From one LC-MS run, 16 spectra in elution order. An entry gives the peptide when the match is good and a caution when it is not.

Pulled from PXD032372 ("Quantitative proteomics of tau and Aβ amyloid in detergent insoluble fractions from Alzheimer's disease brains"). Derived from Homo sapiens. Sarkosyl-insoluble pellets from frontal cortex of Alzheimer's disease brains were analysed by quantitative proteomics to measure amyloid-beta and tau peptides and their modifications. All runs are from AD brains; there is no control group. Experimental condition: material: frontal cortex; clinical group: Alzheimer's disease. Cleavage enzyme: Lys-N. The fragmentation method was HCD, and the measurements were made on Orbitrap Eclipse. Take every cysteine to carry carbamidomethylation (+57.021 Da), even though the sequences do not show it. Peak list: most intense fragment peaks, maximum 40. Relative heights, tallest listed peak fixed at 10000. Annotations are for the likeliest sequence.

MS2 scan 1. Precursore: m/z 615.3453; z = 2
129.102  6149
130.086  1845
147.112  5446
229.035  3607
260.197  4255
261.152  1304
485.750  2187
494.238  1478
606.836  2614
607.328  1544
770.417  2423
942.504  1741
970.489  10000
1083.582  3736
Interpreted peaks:
147.112	y1
260.197	y2
770.417	b6
970.489	b8
485.750	b8^2
1083.582	b9
129.102	y1-18
130.086	y1-17
942.504	a8
606.836	prec-17^2
Proposed sequence: KREQEVAELK [probable]
Intensity explained: 84%
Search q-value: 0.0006
Measured neutral mass: 1228.676 Da

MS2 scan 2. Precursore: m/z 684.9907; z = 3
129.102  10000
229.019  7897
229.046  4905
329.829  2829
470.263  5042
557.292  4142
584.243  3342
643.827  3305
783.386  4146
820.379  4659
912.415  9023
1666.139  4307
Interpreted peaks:
470.263	y4
557.292	y5
783.386	y7
912.415	y8
820.379	y14^2
129.102	y1-18
Proposed sequence: KTPSPKEEDEEPESPPEK [probable]
Intensity explained: 58%
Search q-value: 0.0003
Measured neutral mass: 2051.950 Da

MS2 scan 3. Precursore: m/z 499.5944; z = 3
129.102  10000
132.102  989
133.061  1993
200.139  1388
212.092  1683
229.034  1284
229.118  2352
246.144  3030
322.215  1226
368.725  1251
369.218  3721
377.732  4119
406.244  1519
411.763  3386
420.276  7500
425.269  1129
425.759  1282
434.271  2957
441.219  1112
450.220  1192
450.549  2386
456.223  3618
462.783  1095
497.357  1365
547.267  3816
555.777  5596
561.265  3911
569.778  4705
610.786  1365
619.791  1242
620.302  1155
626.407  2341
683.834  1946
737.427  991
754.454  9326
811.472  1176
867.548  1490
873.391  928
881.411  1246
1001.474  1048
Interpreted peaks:
132.102	y1
246.144	y2
1001.474	b9
569.778	b10^2
229.118	y2-17
561.265	b10-17^2
Proposed sequence: KEGVKTENDHINL [probable]
Intensity explained: 15%
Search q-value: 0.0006
Measured neutral mass: 1495.761 Da

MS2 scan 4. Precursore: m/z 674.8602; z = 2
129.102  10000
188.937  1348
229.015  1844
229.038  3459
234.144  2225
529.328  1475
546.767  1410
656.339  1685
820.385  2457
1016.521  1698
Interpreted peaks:
234.144	y2
529.328	y5
820.385	b7
1016.521	b9
Proposed sequence: KQSLTM[Oxidation]DPVVKS [probable]
Intensity explained: 28%
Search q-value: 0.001
Measured neutral mass: 1347.706 Da

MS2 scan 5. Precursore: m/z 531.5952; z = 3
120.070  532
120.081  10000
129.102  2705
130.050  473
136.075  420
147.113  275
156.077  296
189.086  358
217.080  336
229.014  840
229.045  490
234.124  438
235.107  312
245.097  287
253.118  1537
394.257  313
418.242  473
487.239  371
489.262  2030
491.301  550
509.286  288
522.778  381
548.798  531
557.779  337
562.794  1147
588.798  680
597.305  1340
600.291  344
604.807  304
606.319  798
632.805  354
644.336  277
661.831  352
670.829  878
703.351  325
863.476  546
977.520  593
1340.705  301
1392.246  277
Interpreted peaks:
253.118	y2
129.102	b2^2
394.257	b3
491.301	b4
863.476	b8
977.520	b9
489.262	b9^2
562.794	b10^2
606.319	b11^2
670.829	b12^2
235.107	y2-18
597.305	b11-18^2
661.831	b12-18^2
189.086	int SE-28
217.080	int SE
120.081	imm. F
Proposed sequence: KKHPDASVNFSEFS [confident]
Intensity explained: 72%
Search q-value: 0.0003
Measured neutral mass: 1591.764 Da

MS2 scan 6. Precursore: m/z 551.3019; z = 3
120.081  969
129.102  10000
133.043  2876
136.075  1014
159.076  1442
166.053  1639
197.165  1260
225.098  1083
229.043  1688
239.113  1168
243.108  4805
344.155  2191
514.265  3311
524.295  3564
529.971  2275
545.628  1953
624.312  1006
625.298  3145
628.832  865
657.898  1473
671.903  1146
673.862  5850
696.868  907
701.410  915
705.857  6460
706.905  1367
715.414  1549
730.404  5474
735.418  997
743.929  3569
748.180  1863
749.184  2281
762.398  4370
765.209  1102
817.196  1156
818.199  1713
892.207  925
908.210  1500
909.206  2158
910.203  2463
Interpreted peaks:
166.053	y1
705.857	y12^2
762.398	y13^2
671.903	b11^2
715.414	b12^2
743.929	b13^2
159.076	y2-64
673.862	y12-64^2
696.868	y12-18^2
730.404	y13-64^2
706.905	b12-17^2
735.418	b13-17^2
529.971	prec-64^3
545.628	prec-17^3
120.081	imm. F
Proposed sequence: KISFRVNREIVSGM[Oxidation] [probable]
Intensity explained: 42%
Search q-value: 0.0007
Measured neutral mass: 1650.884 Da

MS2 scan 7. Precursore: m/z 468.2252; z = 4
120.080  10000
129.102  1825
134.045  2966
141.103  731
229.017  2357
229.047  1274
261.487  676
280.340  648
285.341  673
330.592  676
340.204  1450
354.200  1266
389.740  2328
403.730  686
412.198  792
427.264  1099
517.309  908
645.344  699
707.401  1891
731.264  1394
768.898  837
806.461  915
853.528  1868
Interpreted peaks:
134.045	y1
707.401	b6
354.200	b6^2
806.461	b7
403.730	b7^2
120.080	imm. F
Proposed sequence: KRGFAFVTFDDHDTVD [possible]
Measured neutral mass: 1868.872 Da

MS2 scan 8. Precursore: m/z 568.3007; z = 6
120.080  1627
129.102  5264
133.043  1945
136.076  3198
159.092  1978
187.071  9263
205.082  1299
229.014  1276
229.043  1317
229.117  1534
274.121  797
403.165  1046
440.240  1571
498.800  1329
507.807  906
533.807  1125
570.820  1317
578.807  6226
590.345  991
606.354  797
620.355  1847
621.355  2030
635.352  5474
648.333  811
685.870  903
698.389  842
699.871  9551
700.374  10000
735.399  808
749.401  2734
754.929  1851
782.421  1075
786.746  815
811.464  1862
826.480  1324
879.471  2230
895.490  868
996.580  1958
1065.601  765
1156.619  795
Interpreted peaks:
782.421	y7
879.471	y8
440.240	y8^2
570.820	b11^2
620.355	b12^2
826.480	b15^2
136.076	imm. Y
159.092	imm. W
Proposed sequence: KLGVTANDVKNVIIWGNHSSTQYPDVNHAKV [possible]
Measured neutral mass: 3403.761 Da

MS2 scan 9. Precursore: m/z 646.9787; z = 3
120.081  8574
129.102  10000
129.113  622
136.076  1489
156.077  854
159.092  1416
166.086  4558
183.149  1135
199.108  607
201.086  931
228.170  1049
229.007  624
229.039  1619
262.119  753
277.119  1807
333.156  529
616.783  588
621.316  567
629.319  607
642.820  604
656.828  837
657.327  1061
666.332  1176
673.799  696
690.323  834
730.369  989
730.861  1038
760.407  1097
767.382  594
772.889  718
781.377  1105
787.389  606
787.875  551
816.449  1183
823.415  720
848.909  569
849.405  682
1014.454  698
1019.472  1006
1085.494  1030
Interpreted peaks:
166.086	y1
228.170	b2
621.316	b11^2
656.828	b12^2
730.369	b13^2
787.389	b14^2
277.119	y2-18
333.156	int AFN
120.081	imm. F
657.327	b12^2 isotope
Proposed sequence: KVPDGKPENEFAFNAEF [probable]
Intensity explained: 37%
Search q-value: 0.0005
Measured neutral mass: 1937.914 Da

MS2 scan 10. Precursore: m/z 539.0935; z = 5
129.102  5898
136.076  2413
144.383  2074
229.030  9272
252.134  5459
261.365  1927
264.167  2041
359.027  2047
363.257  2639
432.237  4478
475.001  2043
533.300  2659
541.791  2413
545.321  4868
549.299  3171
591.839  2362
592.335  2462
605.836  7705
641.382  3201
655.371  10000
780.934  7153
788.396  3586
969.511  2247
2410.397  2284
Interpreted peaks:
432.237	y3
545.321	y4
788.396	y6
549.299	b9^2
605.836	b10^2
655.371	b11^2
780.934	b14^2
592.335	b16^3
252.134	int PPG
136.076	imm. Y
Proposed sequence: KIVHDYRQGIVPPGLTENELWRA [probable]
Intensity explained: 54%
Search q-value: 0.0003
Measured neutral mass: 2690.431 Da

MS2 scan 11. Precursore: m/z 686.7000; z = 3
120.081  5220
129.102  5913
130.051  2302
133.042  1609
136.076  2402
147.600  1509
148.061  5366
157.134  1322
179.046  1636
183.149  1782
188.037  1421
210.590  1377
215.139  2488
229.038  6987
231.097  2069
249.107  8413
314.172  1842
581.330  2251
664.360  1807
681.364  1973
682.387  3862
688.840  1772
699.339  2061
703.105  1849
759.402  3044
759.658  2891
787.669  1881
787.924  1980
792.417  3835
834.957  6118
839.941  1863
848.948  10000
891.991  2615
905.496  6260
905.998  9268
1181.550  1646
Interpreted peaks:
148.061	y1
249.107	y2
581.330	b6
682.387	b7
792.417	b15^2
848.948	b16^2
905.496	b17^2
130.051	y1-18
231.097	y2-18
120.081	b3-18^2
681.364	b13-18^2
839.941	b16-18^2
215.139	int LT
905.998	b17^2 isotope
Proposed sequence: KGAPLNTPVTEDRFGILTE [probable]
Intensity explained: 54%
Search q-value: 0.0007
Measured neutral mass: 2057.078 Da

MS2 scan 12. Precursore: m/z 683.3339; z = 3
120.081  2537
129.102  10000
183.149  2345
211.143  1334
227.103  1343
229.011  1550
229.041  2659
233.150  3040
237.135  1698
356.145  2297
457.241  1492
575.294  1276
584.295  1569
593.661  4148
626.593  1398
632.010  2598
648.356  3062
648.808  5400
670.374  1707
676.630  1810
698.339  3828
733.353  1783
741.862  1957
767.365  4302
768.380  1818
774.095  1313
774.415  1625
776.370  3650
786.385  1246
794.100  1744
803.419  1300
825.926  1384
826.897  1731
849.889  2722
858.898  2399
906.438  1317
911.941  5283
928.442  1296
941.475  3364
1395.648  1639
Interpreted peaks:
233.150	y2
941.475	b8
584.295	b10^2
648.808	b11^2
698.339	b12^2
741.862	b13^2
858.898	b15^2
575.294	b10-18^2
733.353	b13-17^2
776.370	b14-18^2
849.889	b15-18^2
356.145	int PEE
120.081	imm. F
Proposed sequence: KGETKSFYPEEVSSM[Oxidation]VLT [probable]
Intensity explained: 36%
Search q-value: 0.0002
Measured neutral mass: 2046.980 Da

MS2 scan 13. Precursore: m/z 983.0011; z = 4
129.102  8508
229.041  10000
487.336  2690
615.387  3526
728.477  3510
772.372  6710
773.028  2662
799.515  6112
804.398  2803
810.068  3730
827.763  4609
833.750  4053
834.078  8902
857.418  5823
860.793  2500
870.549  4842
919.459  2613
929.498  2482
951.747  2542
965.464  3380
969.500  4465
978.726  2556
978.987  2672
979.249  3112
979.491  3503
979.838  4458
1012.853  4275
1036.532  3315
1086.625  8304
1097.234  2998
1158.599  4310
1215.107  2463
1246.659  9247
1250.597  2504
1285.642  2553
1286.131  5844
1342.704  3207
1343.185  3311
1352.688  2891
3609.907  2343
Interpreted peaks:
487.336	y4
615.387	y5
728.477	y6
799.515	y7
870.549	y8
1086.625	y10
1246.659	y11
929.498	y18^2
772.372	b22^3
810.068	b23^3
833.750	b24^3
1285.642	b25^2
857.418	b25^3
129.102	y1-18
1342.704	y12-17
1343.185	y26-18^2
978.726	prec-17^4
834.078	b24^3 isotope
Proposed sequence: KLADDVDLEQVANETHGHVGADLAALCSEAALQAIRK [probable]
Intensity explained: 53%
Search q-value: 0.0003
Measured neutral mass: 3927.975 Da

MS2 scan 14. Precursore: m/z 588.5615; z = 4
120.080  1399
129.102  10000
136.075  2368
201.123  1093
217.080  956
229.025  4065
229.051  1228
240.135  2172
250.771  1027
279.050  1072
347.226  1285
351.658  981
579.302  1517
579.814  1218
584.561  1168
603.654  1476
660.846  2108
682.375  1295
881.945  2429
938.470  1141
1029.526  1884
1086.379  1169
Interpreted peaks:
347.226	y3
1029.526	b9
579.302	b10^2
660.846	b11^2
881.945	b15^2
938.470	b16^2
201.123	y2-18
136.075	imm. Y
Proposed sequence: KAMREENGLKYIEEAIEKLS [probable]
Intensity explained: 32%
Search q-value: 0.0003
Measured neutral mass: 2350.217 Da

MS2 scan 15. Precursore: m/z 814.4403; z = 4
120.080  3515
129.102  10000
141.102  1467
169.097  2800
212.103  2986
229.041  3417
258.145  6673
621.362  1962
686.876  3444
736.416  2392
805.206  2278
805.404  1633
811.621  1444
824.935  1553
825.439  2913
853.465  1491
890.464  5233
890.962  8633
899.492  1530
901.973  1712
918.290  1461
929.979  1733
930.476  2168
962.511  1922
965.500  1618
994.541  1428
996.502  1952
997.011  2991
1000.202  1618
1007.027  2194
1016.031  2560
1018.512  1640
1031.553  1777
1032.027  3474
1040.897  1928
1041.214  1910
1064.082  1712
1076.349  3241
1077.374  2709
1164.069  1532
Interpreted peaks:
258.145	y3
621.362	b12^2
686.876	b13^2
736.416	b14^2
929.979	b18^2
965.500	b19^2
1016.031	b20^2
1007.027	b20-18^2
930.476	b18^2 isotope
Proposed sequence: KILLSSGRDASLMVTNDGATILKNIGVDNPAA [possible]
Measured neutral mass: 3253.732 Da

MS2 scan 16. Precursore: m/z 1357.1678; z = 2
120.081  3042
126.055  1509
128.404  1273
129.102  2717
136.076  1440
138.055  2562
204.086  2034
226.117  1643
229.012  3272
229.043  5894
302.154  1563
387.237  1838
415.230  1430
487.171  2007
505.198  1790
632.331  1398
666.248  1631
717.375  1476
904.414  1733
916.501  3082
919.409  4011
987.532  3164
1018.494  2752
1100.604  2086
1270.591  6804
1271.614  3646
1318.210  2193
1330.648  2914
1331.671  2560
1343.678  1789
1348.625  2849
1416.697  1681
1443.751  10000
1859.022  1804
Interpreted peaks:
1270.591	y12
916.501	b8
987.532	b9
1100.604	b10
1330.648	b12
1443.751	b13
120.081	imm. F
Proposed sequence: KQFLQAAEAIDDIPFGITSNSDVFS [possible]
Measured neutral mass: 2712.321 Da